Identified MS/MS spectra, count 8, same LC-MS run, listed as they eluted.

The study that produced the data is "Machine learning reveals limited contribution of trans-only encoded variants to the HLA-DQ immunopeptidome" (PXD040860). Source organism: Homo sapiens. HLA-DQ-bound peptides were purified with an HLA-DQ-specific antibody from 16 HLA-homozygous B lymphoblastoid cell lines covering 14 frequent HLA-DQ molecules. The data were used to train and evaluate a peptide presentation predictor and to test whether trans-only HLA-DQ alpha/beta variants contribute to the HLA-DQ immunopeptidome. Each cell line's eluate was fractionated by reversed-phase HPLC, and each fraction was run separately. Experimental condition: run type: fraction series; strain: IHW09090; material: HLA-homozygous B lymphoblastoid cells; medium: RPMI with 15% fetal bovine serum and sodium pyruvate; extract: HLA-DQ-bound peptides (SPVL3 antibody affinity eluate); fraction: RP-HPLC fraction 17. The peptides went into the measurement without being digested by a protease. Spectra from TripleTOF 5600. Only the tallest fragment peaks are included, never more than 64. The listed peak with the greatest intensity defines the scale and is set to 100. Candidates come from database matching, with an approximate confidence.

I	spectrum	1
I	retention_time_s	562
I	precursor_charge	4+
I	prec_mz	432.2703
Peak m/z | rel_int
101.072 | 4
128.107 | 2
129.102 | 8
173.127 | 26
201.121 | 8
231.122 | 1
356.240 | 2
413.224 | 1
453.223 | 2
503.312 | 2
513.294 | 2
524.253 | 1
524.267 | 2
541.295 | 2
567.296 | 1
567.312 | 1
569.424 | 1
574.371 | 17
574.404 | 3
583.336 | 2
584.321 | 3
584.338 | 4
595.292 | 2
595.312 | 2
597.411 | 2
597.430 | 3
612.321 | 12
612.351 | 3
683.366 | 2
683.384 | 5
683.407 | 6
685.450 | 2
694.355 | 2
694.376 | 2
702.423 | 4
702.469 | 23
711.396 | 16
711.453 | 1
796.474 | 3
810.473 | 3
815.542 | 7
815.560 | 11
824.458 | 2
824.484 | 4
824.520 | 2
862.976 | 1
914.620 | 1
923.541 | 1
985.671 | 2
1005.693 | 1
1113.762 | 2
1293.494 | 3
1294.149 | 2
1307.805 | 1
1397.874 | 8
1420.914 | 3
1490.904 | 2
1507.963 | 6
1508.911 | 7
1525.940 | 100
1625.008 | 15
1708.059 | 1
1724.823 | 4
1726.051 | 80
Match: TVQQRGAAVIKARKLS (99%)
Error: +8.5 ppm | Protein match: Malate dehydrogenase, cytoplasmic (MDH1, P40925)
Labelled peaks:
- 101.072: imm(Q)
- 173.127: a2
- 201.121: b2
- 356.240: KAR internal
- 503.312: b14³⁺
- 574.371: y5
- 685.450: y6-NH3
- 702.469: y6
- 815.542: y7
- 914.620: y8
- 985.671: y9
- 1397.874: y13
- 1490.904: b14-NH3
- 1508.911: y14-NH3
- 1525.940: y14
- 1625.008: y15
- 1726.051: precursor

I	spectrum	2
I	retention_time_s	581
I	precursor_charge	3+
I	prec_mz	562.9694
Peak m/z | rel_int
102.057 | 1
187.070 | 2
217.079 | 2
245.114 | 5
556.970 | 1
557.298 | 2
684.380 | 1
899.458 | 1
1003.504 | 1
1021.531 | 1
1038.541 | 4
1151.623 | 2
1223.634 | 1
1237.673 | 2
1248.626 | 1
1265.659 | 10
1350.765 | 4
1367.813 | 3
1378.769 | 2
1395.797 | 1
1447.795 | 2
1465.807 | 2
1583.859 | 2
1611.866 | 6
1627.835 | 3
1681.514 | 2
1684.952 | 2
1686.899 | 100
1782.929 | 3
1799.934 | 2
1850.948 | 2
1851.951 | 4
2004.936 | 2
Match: RIREESGARINISEG (90%)
Error: +3.2 ppm | Protein match: Poly(rC)-binding protein 1 (PCBP1, Q15365)
Labelled peaks:
- 187.070: y2-H2O
- 556.970: precursor-H2O³⁺
- 557.298: precursor-NH3³⁺
- 684.380: b5
- 899.458: b8
- 1003.504: y10
- 1038.541: b9-NH3
- 1151.623: b10-NH3
- 1265.659: b11-NH3
- 1378.769: b12-NH3
- 1395.797: b12
- 1465.807: b13-NH3
- 1583.859: a14
- 1611.866: b14
- 1686.899: precursor

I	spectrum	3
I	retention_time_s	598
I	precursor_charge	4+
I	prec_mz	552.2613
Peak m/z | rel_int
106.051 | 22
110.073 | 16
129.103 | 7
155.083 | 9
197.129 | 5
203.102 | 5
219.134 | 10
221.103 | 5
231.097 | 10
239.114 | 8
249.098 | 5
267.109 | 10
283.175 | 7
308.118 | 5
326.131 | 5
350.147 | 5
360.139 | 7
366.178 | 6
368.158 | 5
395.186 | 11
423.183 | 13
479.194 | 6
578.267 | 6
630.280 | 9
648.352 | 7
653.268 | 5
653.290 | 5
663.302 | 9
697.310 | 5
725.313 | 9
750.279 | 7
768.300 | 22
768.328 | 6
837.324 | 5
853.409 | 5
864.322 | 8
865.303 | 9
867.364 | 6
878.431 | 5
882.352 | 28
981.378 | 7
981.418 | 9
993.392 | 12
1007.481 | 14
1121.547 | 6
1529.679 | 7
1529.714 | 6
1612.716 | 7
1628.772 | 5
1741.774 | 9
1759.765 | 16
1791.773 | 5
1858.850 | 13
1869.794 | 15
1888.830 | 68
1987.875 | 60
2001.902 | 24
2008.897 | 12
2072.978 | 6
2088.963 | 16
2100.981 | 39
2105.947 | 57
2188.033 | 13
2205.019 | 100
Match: VPGMHTEDNPGKVEHTEELS (90%)
Error: +6.9 ppm | Protein match: Interferon gamma receptor 1 (IFNGR1, P15260)
Labelled peaks:
- 106.051: y1
- 110.073: imm(H)
- 197.129: b2
- 219.134: y2
- 326.131: GMH internal
- 350.147: HTE-H2O internal
- 360.139: TEE internal
- 366.178: VEH internal
- 368.158: HTE internal
- 423.183: PGMH internal
- 578.267: y5
- 648.352: PGKVEH internal
- 663.302: b18³⁺
- 697.310: y6-H2O
- 867.364: b8
- 981.418: b9
- 1628.772: b15
- 1858.850: b17
- 1987.875: b18
- 2072.978: a19
- 2088.963: y19-H2O
- 2100.981: b19

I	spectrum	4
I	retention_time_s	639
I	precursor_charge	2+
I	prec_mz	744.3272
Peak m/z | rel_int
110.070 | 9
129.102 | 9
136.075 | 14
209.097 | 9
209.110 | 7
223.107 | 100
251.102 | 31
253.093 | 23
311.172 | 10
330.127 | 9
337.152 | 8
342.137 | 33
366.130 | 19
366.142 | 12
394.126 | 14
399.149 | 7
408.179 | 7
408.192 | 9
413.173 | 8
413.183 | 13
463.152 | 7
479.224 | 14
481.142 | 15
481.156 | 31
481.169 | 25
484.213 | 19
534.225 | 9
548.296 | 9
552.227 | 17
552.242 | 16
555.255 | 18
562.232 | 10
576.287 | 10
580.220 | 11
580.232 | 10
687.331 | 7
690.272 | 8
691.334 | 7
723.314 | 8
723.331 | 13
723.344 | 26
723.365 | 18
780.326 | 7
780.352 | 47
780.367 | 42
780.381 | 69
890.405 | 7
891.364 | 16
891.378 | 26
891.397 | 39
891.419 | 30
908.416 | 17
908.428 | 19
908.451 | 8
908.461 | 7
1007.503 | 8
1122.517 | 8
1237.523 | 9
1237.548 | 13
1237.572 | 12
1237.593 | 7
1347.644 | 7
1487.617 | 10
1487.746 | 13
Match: SYDDVQGPAAAAHDA (99%)
Error: +5.0 ppm | Protein match: Cochlin (COCH, O43405)
Labelled peaks:
- 110.070: imm(H)
- 136.075: imm(Y)
- 223.107: a2
- 251.102: b2
- 253.093: HD internal
- 311.172: PAAA internal
- 330.127: DDV internal
- 342.137: y3
- 366.130: b3
- 394.126: YDD internal
- 413.173: y4
- 463.152: b4-H2O
- 481.156: b4
- 484.213: y5
- 552.227: a5
- 555.255: y6
- 580.220: b5
- 690.272: b6-H2O
- 723.344: y8
- 780.367: y9
- 890.405: y10-H2O
- 891.397: y10-NH3
- 908.428: y10
- 1007.503: y11
- 1122.517: y12
- 1237.548: y13

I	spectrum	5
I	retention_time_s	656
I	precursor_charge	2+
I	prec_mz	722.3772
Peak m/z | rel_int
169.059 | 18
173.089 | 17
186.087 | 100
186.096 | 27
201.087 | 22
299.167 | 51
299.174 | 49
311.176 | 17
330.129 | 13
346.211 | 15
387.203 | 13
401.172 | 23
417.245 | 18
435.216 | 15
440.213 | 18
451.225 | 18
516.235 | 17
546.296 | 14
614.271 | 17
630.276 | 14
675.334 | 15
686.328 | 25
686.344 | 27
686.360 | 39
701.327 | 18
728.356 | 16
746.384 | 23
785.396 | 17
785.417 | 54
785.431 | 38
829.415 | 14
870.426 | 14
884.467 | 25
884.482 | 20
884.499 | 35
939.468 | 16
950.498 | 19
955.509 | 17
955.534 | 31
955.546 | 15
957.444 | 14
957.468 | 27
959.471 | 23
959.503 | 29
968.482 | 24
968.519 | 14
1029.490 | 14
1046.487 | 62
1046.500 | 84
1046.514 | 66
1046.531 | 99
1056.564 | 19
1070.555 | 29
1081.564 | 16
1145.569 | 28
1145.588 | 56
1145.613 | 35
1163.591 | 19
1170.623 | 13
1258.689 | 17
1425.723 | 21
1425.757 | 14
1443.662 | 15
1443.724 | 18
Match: GQLVSGGVAEEAKQA (99%)
Error: +2.3 ppm | Protein match: 2-iminobutanoate/2-iminopropanoate deaminase (RIDA, P52758)
Labelled peaks:
- 169.059: b2-NH3
- 186.087: b2
- 201.087: y2-NH3
- 299.174: b3
- 330.129: AEE internal
- 346.211: y3
- 417.245: y4
- 546.296: y5
- 675.334: y6
- 728.356: y7-H2O
- 959.471: y10
- 1029.490: y11-NH3
- 1046.514: y11
- 1145.588: y12

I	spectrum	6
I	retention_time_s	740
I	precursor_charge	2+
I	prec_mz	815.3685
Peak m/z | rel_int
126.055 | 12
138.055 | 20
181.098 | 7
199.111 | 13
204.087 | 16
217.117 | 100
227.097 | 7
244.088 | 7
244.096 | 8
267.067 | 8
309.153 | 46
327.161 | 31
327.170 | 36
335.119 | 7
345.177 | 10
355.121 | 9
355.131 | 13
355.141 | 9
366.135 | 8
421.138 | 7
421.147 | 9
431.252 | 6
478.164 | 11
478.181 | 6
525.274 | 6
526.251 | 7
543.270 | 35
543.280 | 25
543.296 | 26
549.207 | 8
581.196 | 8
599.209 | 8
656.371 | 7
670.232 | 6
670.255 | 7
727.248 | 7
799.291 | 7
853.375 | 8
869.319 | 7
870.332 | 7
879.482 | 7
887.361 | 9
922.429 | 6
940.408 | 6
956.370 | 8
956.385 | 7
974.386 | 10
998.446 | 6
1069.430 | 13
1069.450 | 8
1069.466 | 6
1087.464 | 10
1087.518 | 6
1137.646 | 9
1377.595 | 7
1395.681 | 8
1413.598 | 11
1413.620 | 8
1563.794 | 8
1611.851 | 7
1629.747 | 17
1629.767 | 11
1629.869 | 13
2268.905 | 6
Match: EENEDAGAASLPTQPT (90%)
Error: +3.6 ppm | Protein match: Vacuolar protein sorting-associated protein VTA1 homolog (VTA1, Q9NP79)
Labelled peaks:
- 199.111: y2-H2O
- 217.117: y2
- 244.096: DAG internal
- 327.170: y3-H2O
- 345.177: y3
- 355.121: b3-H2O
- 525.274: y5-H2O
- 526.251: y5-NH3
- 543.280: y5
- 599.209: b5-H2O
- 656.371: y6
- 670.232: b6-H2O
- 727.248: b7-H2O
- 799.291: b8-NH3
- 869.319: b9-H2O
- 870.332: b9-NH3
- 956.370: b10-H2O
- 974.386: b10
- 1069.450: b11-H2O
- 1087.464: b11
- 1413.620: b14

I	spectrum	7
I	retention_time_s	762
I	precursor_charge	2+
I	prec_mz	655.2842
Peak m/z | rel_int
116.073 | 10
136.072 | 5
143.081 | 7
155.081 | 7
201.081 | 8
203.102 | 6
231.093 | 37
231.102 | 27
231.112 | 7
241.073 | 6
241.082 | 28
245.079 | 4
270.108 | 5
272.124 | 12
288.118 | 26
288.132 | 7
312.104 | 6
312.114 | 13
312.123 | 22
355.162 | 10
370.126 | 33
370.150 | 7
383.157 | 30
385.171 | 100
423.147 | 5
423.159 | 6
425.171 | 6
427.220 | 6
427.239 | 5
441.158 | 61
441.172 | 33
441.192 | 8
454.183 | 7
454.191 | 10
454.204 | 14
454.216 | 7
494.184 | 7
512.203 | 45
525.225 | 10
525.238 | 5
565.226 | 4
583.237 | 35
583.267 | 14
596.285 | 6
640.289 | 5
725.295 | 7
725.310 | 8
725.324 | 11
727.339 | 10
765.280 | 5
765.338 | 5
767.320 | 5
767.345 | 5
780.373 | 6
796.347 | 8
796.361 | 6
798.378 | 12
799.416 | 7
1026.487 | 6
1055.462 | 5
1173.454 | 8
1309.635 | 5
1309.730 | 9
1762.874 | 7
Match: [-17.0265]-QEEAAAAAAEPGPD (99%)
Error: +5.2 ppm | Protein match: Actin-related protein 2/3 complex subunit 5-like protein (ARPC5L, Q9BPX5)
Labelled peaks:
- 143.081: AA internal
- 155.081: PG internal
- 231.102: y2
- 241.082: b2
- 270.108: y3-H2O
- 272.124: EAA internal
- 288.118: y3
- 355.162: AEPG internal
- 370.126: b3
- 385.171: y4
- 423.147: b4-H2O
- 441.158: b4
- 494.184: b5-H2O
- 512.203: b5
- 565.226: b6-H2O
- 583.237: b6
- 725.310: b8
- 727.339: y8
- 796.347: b9
- 798.378: y9

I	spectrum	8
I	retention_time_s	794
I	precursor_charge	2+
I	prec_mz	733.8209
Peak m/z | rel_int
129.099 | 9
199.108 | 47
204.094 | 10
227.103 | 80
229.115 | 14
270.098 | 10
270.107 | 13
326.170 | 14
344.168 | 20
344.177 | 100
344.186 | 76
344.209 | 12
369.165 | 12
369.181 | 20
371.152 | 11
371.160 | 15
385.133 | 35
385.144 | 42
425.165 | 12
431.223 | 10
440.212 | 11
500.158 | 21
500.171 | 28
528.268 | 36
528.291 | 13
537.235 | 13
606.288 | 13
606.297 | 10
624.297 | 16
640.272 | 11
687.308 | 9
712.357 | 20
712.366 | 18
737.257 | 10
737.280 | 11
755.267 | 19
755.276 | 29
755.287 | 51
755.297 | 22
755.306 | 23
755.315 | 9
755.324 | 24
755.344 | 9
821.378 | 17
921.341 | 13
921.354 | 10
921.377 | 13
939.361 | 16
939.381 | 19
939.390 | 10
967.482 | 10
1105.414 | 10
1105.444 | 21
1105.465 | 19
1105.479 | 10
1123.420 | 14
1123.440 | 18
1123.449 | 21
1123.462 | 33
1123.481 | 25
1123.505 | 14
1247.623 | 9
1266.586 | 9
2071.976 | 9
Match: DPGDDPGTPSPSPEV (90%)
Error: +4.3 ppm | Protein match: GEM-interacting protein (GMIP, Q9P107)
Labelled peaks:
- 229.115: y2-H2O
- 270.107: b3
- 326.170: y3-H2O
- 344.186: y3
- 385.133: b4
- 440.212: PGTPS internal
- 500.158: b5
- 528.268: y5
- 712.357: y7
- 737.280: b8-H2O
- 755.287: b8
- 921.354: b10-H2O
- 939.361: b10
- 967.482: y10
- 1105.444: b12-H2O
- 1123.449: b12